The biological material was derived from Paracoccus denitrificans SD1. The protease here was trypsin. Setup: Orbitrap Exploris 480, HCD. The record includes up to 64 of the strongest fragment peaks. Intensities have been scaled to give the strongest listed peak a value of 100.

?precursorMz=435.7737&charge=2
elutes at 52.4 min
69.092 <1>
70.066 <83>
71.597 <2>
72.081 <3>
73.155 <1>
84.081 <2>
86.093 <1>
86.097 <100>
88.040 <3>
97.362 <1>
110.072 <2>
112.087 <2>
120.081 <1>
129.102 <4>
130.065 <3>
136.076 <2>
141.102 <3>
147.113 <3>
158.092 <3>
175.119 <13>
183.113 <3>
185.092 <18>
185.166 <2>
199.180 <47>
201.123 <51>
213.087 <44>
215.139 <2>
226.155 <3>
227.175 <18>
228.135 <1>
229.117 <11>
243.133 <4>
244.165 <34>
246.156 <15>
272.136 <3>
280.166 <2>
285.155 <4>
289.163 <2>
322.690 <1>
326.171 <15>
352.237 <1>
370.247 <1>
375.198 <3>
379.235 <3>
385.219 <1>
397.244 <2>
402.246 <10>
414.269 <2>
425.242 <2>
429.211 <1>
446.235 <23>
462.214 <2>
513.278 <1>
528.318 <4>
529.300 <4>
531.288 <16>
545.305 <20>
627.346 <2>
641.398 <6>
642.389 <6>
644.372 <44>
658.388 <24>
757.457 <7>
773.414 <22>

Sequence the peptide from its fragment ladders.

In neutral form, the 2+ precursor at m/z 435.7737 has a mass of 869.533 Da.

y-ion series, C-terminus onward, starting at 19.018 (water plus a proton):
y1 175.119: +156.101 = R
y2 289.163: +114.044 = N
y3 402.246: +113.083 = L/I
y4 531.288: +129.042 = E
y5 644.372: +113.084 = L/I
y6 757.457: +113.085 = L/I
Mass difference, last y ion to MH+: 113.08 = L/I

LLLEINR matches; calculated mass 869.533 Da. Note that the steps do not separate L from I.

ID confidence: 0.98
Assigned peaks: 86.097 -> immonium L/I; 112.087 -> immonium R-NH3; 158.092 -> y1-NH3; 175.119 -> y1; 199.180 -> a2; 227.175 -> b2; 272.136 -> y2-NH3; 289.163 -> y2; 322.690 -> y5²⁺; 379.235 -> y6²⁺; 385.219 -> y3-NH3; 402.246 -> y3; 513.278 -> y4-H2O; 531.288 -> y4; 627.346 -> y5-NH3; 644.372 -> y5; 757.457 -> y6